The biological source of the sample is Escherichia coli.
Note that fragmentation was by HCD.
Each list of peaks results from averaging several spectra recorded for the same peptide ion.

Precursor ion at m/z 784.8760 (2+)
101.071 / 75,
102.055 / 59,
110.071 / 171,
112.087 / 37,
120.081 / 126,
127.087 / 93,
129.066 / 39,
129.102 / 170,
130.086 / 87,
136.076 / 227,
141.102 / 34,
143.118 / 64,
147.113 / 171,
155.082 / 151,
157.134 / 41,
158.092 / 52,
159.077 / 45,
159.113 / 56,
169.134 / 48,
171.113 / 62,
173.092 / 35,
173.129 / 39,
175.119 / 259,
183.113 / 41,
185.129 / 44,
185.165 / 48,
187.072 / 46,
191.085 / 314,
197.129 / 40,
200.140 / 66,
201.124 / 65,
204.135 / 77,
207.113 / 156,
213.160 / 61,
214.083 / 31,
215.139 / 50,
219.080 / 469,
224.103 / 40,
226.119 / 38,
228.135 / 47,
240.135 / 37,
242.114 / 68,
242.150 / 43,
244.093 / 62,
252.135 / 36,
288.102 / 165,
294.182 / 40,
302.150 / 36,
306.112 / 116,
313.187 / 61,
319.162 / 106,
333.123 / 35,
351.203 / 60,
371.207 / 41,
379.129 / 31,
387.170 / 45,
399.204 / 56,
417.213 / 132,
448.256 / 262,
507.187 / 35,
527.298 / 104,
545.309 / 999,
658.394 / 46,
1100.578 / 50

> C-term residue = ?
K = lysine.

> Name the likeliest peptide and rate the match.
{"M(+15.99)ASVSSGM(+15.99)QLPPGFK": "99%"}

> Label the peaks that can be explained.
101.07 is immonium Q, 120.08 is immonium F, 129.10 is y_1-H2O+, 130.09 is y_1-NH3+, 147.11 is y_1+, 155.08 is b_2-CH4SO+, 159.08 is internal-AS, 191.09 is a_2+, 219.08 is b_2+, 242.11 is b_3-CH4SO+, 242.15 is internal-QL, 252.14 is internal-PPG, 288.10 is b_3-H2O+, 294.18 is y_2+, 302.15 is internal-PGF, 306.11 is b_3+, 333.12 is internal-GM(+15.99)Q, 351.20 is y_3+, 379.13 is internal-SSGM(+15.99), 387.17 is b_4-H2O+, 399.20 is internal-PPGF, 448.26 is y_4+, 545.31 is y_5+, 658.39 is y_6+, 1100.58 is y_11-CH4SO+

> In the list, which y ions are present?
y1, y2, y3, y4, y5 and y6.